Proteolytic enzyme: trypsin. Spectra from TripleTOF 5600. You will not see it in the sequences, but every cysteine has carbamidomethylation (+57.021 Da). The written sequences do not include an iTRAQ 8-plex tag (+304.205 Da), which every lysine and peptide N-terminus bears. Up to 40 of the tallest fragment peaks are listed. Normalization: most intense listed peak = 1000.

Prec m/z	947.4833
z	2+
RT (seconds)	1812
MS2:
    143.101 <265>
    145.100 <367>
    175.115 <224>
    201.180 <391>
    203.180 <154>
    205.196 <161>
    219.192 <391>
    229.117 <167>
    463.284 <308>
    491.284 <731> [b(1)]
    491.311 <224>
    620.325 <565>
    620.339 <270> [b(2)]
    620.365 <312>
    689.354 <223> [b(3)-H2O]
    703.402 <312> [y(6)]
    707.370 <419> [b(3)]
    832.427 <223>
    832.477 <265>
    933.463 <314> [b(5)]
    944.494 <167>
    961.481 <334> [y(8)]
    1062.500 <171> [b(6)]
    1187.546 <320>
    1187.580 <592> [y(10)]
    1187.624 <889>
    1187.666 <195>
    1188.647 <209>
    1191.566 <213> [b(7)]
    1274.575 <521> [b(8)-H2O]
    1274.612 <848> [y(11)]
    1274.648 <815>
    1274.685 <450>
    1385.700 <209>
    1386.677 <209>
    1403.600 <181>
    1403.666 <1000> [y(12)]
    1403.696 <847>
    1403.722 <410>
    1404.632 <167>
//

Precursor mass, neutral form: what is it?
Multiplying (m/z − 1.00728) by 2 gives a neutral mass of 1892.952 Da.

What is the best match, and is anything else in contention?
WESPEEETTQVVR 0.99

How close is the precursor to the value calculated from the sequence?
The error is +5.2 ppm, given a calculated m/z of 947.4784.

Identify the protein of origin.
Peptidase metallopeptidase domain-containing protein (MMP8, A0ABI7YIB1), residues 25 to 37.

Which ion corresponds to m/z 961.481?
The peak at m/z 961.481 is the ion y(8), which here means the last 8 residues (EETTQVVR), charge 1+.